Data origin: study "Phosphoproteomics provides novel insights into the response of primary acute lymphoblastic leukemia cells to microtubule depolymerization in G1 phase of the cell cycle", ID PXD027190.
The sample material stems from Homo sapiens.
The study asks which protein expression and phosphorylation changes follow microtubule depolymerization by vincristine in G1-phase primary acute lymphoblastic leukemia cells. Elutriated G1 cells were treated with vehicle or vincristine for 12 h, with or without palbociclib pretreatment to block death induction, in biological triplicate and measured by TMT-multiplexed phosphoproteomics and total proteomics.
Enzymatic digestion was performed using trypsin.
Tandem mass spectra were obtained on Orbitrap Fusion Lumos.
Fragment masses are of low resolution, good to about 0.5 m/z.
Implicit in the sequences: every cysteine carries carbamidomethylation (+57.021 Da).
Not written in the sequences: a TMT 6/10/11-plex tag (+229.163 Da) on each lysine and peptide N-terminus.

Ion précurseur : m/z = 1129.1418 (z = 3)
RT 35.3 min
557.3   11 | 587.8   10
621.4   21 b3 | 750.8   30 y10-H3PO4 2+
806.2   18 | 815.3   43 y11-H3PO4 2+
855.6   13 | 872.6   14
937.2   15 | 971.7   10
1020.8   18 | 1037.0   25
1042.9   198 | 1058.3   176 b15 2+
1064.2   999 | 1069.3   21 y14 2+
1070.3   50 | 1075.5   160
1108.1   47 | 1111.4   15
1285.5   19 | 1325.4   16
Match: EM[Oxidation]DESLANLS[Phospho]EDEYYS[Phospho]EEERNAK
Assignment confidence: 0.40
Lower-ranked matches: EM[Oxidation]DES[Phospho]LANLSEDEYYS[Phospho]EEERNAK, 0.40; something else, 0.20
Neutral mass: 3384.404 Da